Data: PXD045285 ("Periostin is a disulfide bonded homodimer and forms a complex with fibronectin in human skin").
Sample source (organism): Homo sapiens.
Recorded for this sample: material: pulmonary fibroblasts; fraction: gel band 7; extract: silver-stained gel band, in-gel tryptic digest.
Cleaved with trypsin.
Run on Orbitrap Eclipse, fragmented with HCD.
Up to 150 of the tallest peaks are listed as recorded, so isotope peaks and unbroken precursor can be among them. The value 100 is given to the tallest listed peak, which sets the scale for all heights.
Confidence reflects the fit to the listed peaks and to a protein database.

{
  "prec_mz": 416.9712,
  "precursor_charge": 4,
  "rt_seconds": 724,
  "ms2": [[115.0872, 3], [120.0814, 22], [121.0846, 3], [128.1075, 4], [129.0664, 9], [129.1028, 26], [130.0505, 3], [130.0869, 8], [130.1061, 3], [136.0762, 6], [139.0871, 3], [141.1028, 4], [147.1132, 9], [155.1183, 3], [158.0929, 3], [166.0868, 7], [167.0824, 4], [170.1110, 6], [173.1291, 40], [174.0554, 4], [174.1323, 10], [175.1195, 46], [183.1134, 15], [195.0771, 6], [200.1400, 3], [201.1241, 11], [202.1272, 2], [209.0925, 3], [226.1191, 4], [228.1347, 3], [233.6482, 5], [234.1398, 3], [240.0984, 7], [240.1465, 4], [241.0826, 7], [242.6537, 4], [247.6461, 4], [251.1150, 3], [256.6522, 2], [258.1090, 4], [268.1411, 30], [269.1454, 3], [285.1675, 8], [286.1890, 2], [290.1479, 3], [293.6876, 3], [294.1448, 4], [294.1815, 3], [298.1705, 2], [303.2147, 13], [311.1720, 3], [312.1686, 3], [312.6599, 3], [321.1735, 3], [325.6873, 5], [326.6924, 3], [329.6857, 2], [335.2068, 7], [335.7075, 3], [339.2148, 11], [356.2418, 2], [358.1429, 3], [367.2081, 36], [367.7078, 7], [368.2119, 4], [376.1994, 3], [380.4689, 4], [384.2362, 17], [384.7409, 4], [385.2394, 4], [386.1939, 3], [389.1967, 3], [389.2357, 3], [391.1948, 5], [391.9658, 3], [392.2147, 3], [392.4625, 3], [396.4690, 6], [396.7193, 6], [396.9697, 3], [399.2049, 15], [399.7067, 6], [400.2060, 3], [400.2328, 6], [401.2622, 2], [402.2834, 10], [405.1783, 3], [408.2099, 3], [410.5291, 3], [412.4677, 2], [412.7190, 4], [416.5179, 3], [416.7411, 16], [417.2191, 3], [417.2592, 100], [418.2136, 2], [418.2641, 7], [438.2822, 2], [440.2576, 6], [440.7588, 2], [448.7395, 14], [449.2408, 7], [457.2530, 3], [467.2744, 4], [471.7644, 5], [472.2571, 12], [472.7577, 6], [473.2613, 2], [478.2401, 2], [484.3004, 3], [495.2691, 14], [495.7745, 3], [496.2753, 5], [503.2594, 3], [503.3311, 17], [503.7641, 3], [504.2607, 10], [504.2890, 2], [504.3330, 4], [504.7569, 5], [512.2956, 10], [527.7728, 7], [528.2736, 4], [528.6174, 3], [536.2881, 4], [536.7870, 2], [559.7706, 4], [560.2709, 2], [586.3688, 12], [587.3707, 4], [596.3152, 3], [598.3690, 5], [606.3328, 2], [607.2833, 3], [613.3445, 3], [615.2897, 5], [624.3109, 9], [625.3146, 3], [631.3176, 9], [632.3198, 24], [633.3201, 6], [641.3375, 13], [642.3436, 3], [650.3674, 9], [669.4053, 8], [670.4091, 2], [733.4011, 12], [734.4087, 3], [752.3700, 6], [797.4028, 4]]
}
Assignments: [(175.1195, "y1"), (303.2147, "y2"), (402.2834, "y3"), (503.3311, "y4"), (650.3674, "y5"), (325.6873, "y5²⁺"), (797.4028, "y6"), (399.2049, "y6²⁺"), (448.7395, "y7²⁺"), (285.1675, "b2"), (384.2362, "b3"), (512.2956, "b4"), (256.6522, "b4²⁺"), (641.3375, "b5"), (321.1735, "b5²⁺"), (158.0929, "y1-NH3"), (286.1890, "y2-NH3"), (586.3688, "y5-CH4SO"), (293.6876, "y5-CH4SO²⁺"), (733.4011, "y6-CH4SO"), (416.7411, "y7-CH4SO²⁺"), (504.2607, "y8-NH3²⁺"), (632.3198, "y10-H2O²⁺"), (268.1411, "b2-NH3"), (367.2081, "b3-NH3"), (495.2691, "b4-NH3"), (247.6461, "b4-H2O²⁺"), (624.3109, "b5-NH3"), (312.1686, "b5-H2O²⁺"), (312.6599, "b5-NH3²⁺"), (752.3700, "b6-NH3"), (376.1994, "b6-H2O²⁺"), (356.2418, "a3"), (484.3004, "a4"), (613.3445, "a5"), (412.4677, "precursor-H2O⁴⁺"), (412.7190, "precursor-NH3⁴⁺"), (173.1291, "internal TV-CO"), (183.1134, "internal TV-H2O"), (200.1400, "internal VQ-CO"), (201.1241, "internal TV"), (228.1347, "internal VQ"), (240.0984, "internal QE-H2O"), (258.1090, "internal QE"), (174.1323, "internal TV-CO iso1"), (202.1272, "internal TV iso1"), (269.1454, "b2-NH3 iso1"), (368.2119, "b3-NH3 iso1"), (385.2394, "b3 iso1"), (399.7067, "y6²⁺ iso1"), (400.2060, "y6²⁺ iso2"), (449.2408, "y7²⁺ iso1"), (496.2753, "b4-NH3 iso1"), (587.3707, "y5-CH4SO iso1"), (625.3146, "b5-NH3 iso1"), (642.3436, "b5 iso1"), (734.4087, "y6-CH4SO iso1")]
Peptide: QRVQEQVM(ox)M(ox)TVKR
Conf.: 99%
Calculated monoisotopic mass: 1663.8498 Da; Mass error: +3.5 ppm; Bond coverage: 11 of 12; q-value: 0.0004; Protein: Plakophilin-1 (PKP1, Q13835); Protein positions: 39-51; Protein's organism: Homo sapiens